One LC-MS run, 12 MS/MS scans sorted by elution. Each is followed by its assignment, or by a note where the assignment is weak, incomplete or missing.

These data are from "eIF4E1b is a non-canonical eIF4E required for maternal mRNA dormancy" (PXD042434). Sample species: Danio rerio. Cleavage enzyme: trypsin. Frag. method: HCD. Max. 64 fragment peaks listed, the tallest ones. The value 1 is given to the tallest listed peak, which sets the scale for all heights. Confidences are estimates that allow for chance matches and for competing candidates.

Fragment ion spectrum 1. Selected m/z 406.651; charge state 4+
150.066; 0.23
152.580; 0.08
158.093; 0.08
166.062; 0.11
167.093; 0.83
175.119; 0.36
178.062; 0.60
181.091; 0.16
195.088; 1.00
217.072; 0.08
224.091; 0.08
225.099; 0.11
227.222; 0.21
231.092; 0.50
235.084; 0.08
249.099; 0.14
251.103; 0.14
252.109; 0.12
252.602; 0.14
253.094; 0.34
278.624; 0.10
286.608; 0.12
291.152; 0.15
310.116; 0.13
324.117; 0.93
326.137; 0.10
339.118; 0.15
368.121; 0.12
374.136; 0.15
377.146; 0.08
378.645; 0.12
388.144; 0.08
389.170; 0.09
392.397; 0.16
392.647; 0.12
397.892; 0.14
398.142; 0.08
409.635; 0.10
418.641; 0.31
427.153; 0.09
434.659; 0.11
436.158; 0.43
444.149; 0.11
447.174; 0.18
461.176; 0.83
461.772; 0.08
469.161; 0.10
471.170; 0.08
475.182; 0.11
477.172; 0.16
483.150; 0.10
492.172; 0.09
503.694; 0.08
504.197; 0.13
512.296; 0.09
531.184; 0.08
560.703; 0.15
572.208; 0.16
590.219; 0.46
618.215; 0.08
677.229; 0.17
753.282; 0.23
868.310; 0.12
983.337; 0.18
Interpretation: GHGHDHDDYEHC[+45.9877]R [fairly high]
What each peak is: 158.093 y1-NH3, 167.093 a2, 175.119 y1, 195.088 b2, 225.099 int. HD-CO, 231.092 y3++, 252.109 b3, 252.602 b5++, 253.094 int. HD, 286.608 y4-H2O++, 310.116 int. GHD, 324.117 y2, 368.121 int. DHD, 374.136 y8+++, 377.146 y5++, 378.645 b7++, 389.170 b4, 392.397 y12++++, 392.647 y12++++ M+1, 427.153 b8-H2O++, 434.659 y6++, 436.158 b8++, 444.149 y3-NH3, 447.174 int. HGHD, 461.176 y3, 477.172 y11+++, 483.150 int. DHDD, 492.172 y7++, 504.197 b5, 531.184 int. HDDY, 560.703 y8++, 572.208 y4-H2O, 590.219 y4, 618.215 y9++, 753.282 y5, 868.310 y6, 983.337 y7

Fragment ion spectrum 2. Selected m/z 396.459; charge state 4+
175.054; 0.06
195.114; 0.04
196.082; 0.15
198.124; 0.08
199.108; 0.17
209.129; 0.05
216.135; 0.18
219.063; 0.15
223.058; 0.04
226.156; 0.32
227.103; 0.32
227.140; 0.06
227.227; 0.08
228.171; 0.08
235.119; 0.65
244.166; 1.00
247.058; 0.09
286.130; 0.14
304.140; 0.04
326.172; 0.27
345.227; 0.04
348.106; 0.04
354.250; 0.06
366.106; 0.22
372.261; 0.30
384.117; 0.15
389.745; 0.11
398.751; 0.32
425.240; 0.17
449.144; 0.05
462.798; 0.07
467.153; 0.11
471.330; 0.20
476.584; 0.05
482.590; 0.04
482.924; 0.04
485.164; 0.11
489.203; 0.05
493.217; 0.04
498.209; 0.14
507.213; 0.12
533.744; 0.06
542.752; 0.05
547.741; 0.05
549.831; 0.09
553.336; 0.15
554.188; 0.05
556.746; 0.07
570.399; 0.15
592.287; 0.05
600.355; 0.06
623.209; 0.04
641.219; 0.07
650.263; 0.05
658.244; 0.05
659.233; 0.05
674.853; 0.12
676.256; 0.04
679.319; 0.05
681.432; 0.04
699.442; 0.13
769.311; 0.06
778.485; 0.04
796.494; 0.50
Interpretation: HPC[+45.9877]TSSKPEVVKPK [fairly high]
What each peak is: 198.124 int. SK-H2O, 199.108 int. PE-CO, 216.135 int. SK, 219.063 int. PC[+45.9877]-CO, 226.156 y2-H2O, 227.103 int. PE, 227.140 y2-NH3, 228.171 int. VK, 235.119 b2, 244.166 y2, 247.058 int. PC[+45.9877], 326.172 int. PEV, 348.106 int. PC[+45.9877]T, 354.250 y3-H2O, 366.106 b3-H2O, 372.261 y3, 384.117 b3, 389.745 y7-H2O++, 398.751 y7++, 425.240 int. PEVV, 462.798 y8++, 467.153 b4-H2O, 471.330 y4, 482.590 y13+++, 482.924 y13+++ M+1, 485.164 b4, 498.209 b9-H2O++, 507.213 b9++, 547.741 b10-H2O++, 549.831 y10++, 553.336 int. PEVVK, 554.188 b5-H2O, 556.746 b10++, 570.399 y5, 600.355 y11++, 641.219 b6-H2O, 650.263 int. PC[+45.9877]TSSK, 659.233 b6, 674.853 y12++, 681.432 y6-H2O, 699.442 y6, 769.311 b7-H2O, 778.485 y7-H2O, 796.494 y7

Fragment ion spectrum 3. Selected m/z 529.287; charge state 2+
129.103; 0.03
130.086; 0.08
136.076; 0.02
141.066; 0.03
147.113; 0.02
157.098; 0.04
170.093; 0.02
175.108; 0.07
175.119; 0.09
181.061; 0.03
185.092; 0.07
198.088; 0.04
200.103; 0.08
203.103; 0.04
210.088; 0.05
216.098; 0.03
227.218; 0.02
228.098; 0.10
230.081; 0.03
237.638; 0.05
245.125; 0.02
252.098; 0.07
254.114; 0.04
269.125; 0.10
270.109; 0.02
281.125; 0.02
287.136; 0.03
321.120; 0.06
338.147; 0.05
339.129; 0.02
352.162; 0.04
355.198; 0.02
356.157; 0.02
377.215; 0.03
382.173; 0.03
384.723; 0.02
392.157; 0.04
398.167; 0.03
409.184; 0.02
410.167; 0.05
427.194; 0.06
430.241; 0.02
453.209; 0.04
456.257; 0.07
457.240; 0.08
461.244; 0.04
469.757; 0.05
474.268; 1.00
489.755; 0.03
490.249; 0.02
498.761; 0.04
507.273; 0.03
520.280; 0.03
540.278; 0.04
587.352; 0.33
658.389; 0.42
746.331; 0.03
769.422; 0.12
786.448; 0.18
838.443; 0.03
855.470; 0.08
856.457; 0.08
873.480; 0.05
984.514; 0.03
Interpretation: TT[Dehydrated]SQAIPTTR [very low]; or T[Dehydrated]TSQAIPTTR [very low]; or TTS[Dehydrated]QAIPTTR [very low]
Too few site-determining ions to place the modification firmly.
What each peak is under the best match: 157.098 a2, 175.108 int. TT-CO, 175.119 y1, 185.092 b2, 198.088 int. SQ-H2O, 200.103 int. QA, 203.103 int. TT, 216.098 int. SQ, 254.114 b3-H2O, 269.125 int. SQA-H2O, 287.136 int. SQA, 377.215 y3, 382.173 b4-H2O, 384.723 y7-H2O++, 453.209 b5-H2O, 456.257 y4-H2O, 457.240 y4-NH3, 469.757 y9-H2O++, 474.268 y4, 520.280 precursor-H2O++, 587.352 y5, 658.389 y6, 769.422 y7-NH3, 786.448 y7, 855.470 y8-H2O, 856.457 y8-NH3, 873.480 y8

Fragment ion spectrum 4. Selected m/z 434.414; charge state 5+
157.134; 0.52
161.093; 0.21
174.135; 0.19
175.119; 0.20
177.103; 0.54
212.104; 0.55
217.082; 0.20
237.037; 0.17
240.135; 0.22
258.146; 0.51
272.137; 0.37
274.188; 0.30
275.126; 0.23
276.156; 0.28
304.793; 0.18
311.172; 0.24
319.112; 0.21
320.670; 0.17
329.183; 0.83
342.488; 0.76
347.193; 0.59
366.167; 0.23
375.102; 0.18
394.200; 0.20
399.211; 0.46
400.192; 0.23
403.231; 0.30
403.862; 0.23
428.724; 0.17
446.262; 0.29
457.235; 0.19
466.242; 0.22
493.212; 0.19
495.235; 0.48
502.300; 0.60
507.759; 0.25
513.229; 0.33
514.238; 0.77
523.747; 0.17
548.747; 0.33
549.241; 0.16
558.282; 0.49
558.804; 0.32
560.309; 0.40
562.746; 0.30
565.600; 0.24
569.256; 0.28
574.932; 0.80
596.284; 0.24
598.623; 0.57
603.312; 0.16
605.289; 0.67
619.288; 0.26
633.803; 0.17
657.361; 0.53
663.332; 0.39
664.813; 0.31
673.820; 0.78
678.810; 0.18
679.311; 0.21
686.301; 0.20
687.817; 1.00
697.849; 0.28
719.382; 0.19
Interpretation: unassigned

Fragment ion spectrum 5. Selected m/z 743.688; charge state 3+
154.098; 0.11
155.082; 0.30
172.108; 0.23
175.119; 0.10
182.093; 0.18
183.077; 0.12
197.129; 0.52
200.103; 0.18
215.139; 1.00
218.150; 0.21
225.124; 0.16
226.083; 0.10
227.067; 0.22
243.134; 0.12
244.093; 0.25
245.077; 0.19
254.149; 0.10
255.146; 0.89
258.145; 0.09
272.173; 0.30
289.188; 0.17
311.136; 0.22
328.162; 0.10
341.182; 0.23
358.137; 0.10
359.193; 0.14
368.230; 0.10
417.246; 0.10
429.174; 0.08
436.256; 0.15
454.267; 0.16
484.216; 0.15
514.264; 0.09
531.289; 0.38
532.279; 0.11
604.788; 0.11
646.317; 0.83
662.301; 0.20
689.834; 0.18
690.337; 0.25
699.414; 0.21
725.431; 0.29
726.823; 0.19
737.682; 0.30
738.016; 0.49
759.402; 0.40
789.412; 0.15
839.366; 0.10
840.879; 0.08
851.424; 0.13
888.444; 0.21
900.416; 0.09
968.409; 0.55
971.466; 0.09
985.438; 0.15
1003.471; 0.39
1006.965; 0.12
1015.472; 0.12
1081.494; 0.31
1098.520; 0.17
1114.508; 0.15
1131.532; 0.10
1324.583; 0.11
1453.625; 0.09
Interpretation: QAQQERDELQDEIN[Deamidated]NQAAK [fairly high]
What each peak is: 172.108 a2, 182.093 b2-H2O, 183.077 b2-NH3, 200.103 b2, 215.139 int. EL-CO, 218.150 y2, 225.124 int. EL-H2O, 227.067 int. DE-H2O, 243.134 int. EL, 244.093 int. QD, 245.077 int. DE, 289.188 y3, 311.136 b3-NH3, 328.162 b3, 358.137 int. N[Deamidated]NQ, 417.246 y4, 429.174 int. N[Deamidated]NQA, 484.216 b8-H2O++, 514.264 y5-NH3, 531.289 y5, 604.788 b10-H2O++, 646.317 y6, 662.301 b11-H2O++, 726.823 b12-H2O++, 737.682 precursor-H2O+++, 738.016 precursor-NH3+++, 759.402 y7, 839.366 b7-NH3, 840.879 b14-H2O++, 888.444 y8, 968.409 b8-NH3, 985.438 b8, 1003.471 y9, 1006.965 y17-NH3++, 1015.472 y17++, 1081.494 b9-NH3, 1098.520 b9, 1114.508 y10-NH3, 1131.532 y10, 1324.583 b11-NH3, 1453.625 b12-NH3

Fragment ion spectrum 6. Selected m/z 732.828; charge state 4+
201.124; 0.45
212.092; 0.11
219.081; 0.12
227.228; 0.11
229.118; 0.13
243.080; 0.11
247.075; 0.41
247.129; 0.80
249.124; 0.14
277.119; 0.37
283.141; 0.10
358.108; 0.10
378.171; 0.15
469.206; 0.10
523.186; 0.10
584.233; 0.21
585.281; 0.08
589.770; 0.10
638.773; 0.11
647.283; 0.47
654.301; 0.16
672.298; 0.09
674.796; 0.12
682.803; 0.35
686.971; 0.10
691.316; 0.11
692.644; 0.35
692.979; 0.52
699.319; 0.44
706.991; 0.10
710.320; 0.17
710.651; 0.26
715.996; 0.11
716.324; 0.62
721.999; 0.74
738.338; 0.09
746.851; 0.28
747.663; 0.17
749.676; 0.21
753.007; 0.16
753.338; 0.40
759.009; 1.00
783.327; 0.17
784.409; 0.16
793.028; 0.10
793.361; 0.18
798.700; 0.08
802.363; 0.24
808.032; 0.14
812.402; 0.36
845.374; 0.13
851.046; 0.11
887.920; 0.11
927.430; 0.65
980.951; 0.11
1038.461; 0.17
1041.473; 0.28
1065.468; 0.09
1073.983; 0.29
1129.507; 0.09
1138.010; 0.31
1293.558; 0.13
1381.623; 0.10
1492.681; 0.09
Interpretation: RNEANNIN[Deamidated]NHDAKPGQGEDAQFEMDI [fairly high]
What each peak is: 219.081 int. MD-CO, 229.118 y2-H2O, 247.075 int. MD, 247.129 y2, 249.124 int. FE-CO, 277.119 int. FE, 283.141 int. PGQ, 378.171 y3, 469.206 int. PGQGE, 523.186 int. FEMD, 584.233 int. PGQGED, 585.281 b5, 589.770 b10++, 638.773 b11-NH3++, 647.283 b11++, 654.301 b18+++, 682.803 b12++, 692.644 b19+++, 692.979 b19+++ M+1, 699.319 b6, 716.324 b20+++, 738.338 b13-NH3++, 746.851 b13++, 759.009 b21+++, 784.409 a7, 808.032 b22+++, 812.402 b7, 851.046 b23+++, 887.920 b16++, 927.430 b8, 980.951 b18++, 1038.461 b19++, 1041.473 b9, 1065.468 b20-NH3++, 1073.983 b20++, 1129.507 b21-NH3++, 1138.010 b21++, 1293.558 b11, 1492.681 b13

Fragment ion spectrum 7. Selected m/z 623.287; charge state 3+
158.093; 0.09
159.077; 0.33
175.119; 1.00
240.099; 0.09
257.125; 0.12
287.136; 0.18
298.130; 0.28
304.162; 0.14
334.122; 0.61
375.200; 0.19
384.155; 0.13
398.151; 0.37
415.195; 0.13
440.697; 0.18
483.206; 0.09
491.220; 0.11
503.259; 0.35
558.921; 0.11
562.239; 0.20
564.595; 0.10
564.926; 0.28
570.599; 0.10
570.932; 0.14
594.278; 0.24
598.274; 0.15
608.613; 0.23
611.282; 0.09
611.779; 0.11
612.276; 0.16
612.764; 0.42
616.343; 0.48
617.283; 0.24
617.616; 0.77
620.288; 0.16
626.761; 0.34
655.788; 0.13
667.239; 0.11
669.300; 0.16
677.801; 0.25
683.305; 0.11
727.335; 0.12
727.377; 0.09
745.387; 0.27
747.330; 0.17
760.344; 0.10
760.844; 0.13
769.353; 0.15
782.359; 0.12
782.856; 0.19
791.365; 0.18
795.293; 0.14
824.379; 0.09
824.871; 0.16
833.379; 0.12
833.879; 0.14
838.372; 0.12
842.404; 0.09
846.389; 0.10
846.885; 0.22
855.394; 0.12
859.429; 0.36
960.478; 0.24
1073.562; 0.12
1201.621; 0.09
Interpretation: SAQQVDQLTNELQAER plus a calcium ion in place of two protons (+37.947 Da), site not determined [fairly high]
What each peak is: 158.093 y1-NH3, 159.077 b2, 175.119 y1, 257.125 int. QQ, 287.136 b3, 304.162 y2, 375.200 y3, 415.195 b4, 503.259 y4, 570.599 y14+++, 570.932 y14+++ M+1, 594.278 y15+++, 616.343 y5, 617.283 precursor-H2O+++, 617.616 precursor-NH3+++, 667.239 b6, 677.801 y11++, 727.335 y12++, 727.377 y6-H2O, 745.387 y6, 782.359 y13-H2O++, 782.856 y13-NH3++, 791.365 y13++, 795.293 b7, 842.404 y7-NH3, 846.389 y14-H2O++, 846.885 y14-NH3++, 855.394 y14++, 859.429 y7, 960.478 y8, 1073.562 y9, 1201.621 y10

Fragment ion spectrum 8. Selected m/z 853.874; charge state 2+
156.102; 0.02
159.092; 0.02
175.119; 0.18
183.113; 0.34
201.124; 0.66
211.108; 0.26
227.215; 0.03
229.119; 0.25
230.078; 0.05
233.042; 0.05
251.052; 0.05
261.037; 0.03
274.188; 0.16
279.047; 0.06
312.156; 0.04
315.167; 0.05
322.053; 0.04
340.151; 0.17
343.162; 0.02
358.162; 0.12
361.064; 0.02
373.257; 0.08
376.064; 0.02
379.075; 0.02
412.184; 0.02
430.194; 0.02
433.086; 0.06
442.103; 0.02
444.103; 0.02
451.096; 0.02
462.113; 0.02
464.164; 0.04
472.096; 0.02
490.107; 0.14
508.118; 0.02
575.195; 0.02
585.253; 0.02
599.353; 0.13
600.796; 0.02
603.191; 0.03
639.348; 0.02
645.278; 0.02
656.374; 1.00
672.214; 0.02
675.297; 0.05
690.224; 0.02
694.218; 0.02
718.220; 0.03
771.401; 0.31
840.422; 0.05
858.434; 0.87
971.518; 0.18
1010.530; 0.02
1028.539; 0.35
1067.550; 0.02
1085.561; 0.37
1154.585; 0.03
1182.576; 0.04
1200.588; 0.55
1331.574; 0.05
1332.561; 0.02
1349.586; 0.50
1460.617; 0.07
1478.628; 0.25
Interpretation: EVEC[+45.9877]N[+0.9840]GGLSDGPEVVR [fairly high]
What each peak is: 175.119 y1, 201.124 a2, 211.108 b2-H2O, 229.119 b2, 230.078 int. N[+0.9840]GG, 251.052 int. EC[+45.9877]-CO, 261.037 int. EC[+45.9877]-H2O, 274.188 y2, 279.047 int. EC[+45.9877], 315.167 int. GGLS, 322.053 int. C[+45.9877]N[+0.9840]G, 340.151 b3-H2O, 343.162 int. N[+0.9840]GGL, 358.162 b3, 373.257 y3, 379.075 int. C[+45.9877]N[+0.9840]GG, 451.096 int. EC[+45.9877]N[+0.9840]G, 599.353 y5, 600.796 y12++, 639.348 y6-NH3, 656.374 y6, 675.297 y13++, 718.220 b7-H2O, 771.401 y7, 840.422 y8-H2O, 858.434 y8, 971.518 y9, 1010.530 y10-H2O, 1028.539 y10, 1067.550 y11-H2O, 1085.561 y11, 1182.576 y12-H2O, 1200.588 y12, 1331.574 y13-H2O, 1332.561 y13-NH3, 1349.586 y13, 1460.617 y14-H2O, 1478.628 y14

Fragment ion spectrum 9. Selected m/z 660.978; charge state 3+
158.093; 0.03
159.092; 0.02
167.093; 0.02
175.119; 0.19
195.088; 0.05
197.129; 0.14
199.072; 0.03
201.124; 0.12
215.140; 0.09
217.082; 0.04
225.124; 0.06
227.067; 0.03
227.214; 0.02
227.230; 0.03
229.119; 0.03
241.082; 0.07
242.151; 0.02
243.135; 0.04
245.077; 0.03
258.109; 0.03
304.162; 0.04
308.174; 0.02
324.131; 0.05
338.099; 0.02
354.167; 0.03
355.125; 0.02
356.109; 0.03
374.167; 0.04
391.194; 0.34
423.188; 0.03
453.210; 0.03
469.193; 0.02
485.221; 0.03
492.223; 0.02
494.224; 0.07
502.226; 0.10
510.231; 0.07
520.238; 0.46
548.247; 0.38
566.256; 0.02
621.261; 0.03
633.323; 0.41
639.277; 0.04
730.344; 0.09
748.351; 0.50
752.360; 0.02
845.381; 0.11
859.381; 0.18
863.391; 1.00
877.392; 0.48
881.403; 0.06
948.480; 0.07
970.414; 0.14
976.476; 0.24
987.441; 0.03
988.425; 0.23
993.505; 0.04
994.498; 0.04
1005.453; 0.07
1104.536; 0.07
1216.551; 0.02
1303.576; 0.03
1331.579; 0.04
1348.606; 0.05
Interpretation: ELEGHISD[Dehydrated]LQEDLESER [low]; or ELEGHIS[Dehydrated]DLQEDLESER [low]
Too few site-determining ions to place the modification firmly.
What each peak is under the best match: 158.093 y1-NH3, 167.093 int. GH-CO, 175.119 y1, 195.088 int. GH, 199.072 int. ES-H2O, 201.124 int. IS, 215.140 a2, 217.082 int. ES, 225.124 b2-H2O, 227.067 int. ED-H2O, 229.119 int. DL, 242.151 int. LQ, 243.135 b2, 245.077 int. ED, 258.109 int. QE, 304.162 y2, 308.174 int. GHI, 324.131 int. EGH, 354.167 b3-H2O, 374.167 y3-NH3, 391.194 y3, 494.224 y8-H2O++, 502.226 y4-H2O, 520.238 y4, 548.247 b5-H2O, 566.256 b5, 633.323 y5, 730.344 y6-H2O, 748.351 y6, 845.381 b8-H2O, 859.381 y7-H2O, 863.391 b8, 877.392 y7, 948.480 a9, 976.476 b9, 987.441 y8-H2O, 988.425 y8-NH3, 1005.453 y8, 1104.536 b10, 1216.551 b11-NH3, 1331.579 b12-NH3, 1348.606 b12

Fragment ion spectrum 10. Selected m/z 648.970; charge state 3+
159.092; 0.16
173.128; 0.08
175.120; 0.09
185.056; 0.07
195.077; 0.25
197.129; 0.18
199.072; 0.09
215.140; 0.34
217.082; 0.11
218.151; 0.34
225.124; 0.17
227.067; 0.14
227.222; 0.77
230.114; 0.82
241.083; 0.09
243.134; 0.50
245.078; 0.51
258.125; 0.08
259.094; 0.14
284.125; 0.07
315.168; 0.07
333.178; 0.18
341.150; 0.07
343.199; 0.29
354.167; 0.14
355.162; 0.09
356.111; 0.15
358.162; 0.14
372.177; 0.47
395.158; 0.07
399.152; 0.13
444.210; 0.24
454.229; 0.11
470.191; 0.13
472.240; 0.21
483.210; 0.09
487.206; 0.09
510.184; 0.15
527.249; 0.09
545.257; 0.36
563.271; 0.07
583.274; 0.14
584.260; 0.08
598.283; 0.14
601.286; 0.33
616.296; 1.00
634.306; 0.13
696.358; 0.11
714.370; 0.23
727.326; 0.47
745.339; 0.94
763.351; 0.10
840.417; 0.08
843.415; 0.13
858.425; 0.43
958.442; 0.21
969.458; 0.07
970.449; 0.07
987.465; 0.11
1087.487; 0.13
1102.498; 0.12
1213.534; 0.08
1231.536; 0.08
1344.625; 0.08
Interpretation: TQLEELEDELQ[Ammonia-loss]ATEDAK [medium]
What each peak is: 197.129 int. LQ[Ammonia-loss]-CO, 215.140 int. LE-CO, 217.082 int. ED-CO, 218.151 y2, 225.124 int. LQ[Ammonia-loss], 227.067 int. ED-H2O, 230.114 b2, 241.083 int. EE-H2O, 243.134 int. LE, 245.078 int. ED, 259.094 int. EE, 284.125 int. Q[Ammonia-loss]AT, 315.168 y3-H2O, 333.178 y3, 343.199 b3, 354.167 int. ELQ[Ammonia-loss], 358.162 int. LED, 372.177 int. LEE, 444.210 y4-H2O, 454.229 b4-H2O, 472.240 b4, 487.206 int. ELED, 545.257 y5-H2O, 563.271 y5, 583.274 b5-H2O, 584.260 b5-NH3, 601.286 b5, 616.296 y6-H2O, 634.306 y6, 696.358 b6-H2O, 714.370 b6, 727.326 y7-H2O, 745.339 y7, 840.417 y8-H2O, 843.415 b7, 858.425 y8, 958.442 b8, 969.458 y9-H2O, 970.449 y9-NH3, 987.465 y9, 1087.487 b9, 1102.498 y10, 1213.534 y11-H2O, 1231.536 y11, 1344.625 y12

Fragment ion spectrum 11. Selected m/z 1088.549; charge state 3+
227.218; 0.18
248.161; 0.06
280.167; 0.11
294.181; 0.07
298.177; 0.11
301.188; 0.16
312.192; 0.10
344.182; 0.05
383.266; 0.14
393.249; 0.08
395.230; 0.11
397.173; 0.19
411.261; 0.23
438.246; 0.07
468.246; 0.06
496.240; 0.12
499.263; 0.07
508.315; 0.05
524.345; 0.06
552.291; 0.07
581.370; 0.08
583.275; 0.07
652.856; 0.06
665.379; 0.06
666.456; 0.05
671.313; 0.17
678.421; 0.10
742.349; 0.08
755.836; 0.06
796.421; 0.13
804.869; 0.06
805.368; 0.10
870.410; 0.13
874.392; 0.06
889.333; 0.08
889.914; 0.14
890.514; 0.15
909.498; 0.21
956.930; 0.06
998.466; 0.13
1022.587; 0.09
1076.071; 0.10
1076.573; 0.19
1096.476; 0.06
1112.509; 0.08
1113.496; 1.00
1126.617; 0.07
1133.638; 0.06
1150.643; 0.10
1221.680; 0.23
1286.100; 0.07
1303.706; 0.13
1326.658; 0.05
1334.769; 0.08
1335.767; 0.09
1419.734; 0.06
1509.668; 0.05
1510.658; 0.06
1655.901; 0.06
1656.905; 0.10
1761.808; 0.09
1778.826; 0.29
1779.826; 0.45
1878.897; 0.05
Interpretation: RGDVAGN[Deamidated]AQQDPPSDVSSFIAQIIMLNHPGK [high]
What each peak is: 301.188 y3, 397.173 int. DPPS, 438.246 y4, 496.240 int. PPSDV, 499.263 b5, 552.291 y5, 583.275 int. PPSDVS, 665.379 y6, 671.313 b7, 742.349 b8, 796.421 y7, 804.869 b16++, 805.368 b16++ M+1, 870.410 b9, 909.498 y8, 956.930 b19-NH3++, 998.466 b10, 1022.587 y9, 1076.071 y20++, 1076.573 y20++ M+1, 1096.476 b11-NH3, 1113.496 b11, 1150.643 y10, 1221.680 y11, 1334.769 y12, 1335.767 y12 M+1, 1509.668 b15, 1510.658 b15 M+1, 1655.901 y15, 1656.905 y15 M+1

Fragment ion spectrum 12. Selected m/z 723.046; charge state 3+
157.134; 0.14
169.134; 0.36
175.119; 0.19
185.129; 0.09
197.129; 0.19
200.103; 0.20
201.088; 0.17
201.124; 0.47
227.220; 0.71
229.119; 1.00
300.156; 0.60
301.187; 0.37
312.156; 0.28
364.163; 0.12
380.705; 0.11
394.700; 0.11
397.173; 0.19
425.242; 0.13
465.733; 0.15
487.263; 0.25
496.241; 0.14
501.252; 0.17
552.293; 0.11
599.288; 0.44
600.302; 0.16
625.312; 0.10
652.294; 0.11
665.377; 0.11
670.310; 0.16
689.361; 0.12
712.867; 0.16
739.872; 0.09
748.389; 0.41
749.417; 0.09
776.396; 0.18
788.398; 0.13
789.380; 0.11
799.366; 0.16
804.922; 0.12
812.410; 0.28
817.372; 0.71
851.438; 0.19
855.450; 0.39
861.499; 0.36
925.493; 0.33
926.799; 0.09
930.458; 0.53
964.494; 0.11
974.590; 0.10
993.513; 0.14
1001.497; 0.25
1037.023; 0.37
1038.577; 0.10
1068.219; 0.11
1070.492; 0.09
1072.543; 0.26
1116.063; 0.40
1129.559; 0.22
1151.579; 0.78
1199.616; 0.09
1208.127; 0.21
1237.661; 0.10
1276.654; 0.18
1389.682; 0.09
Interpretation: PPSDVSSFIAQIIM[Oxidation]LNHPGK [high]
What each peak is: 301.187 y3, 397.173 b4, 496.241 b5, 552.293 y5, 652.294 b7-H2O, 665.377 y6, 670.310 b7, 749.417 y13++, 789.380 a8, 799.366 b8-H2O, 812.410 y7, 817.372 b8, 861.499 y8-CH4SO, 925.493 y8, 930.458 b9, 1001.497 b10, 1038.577 y9, 1129.559 b11, 1237.661 y11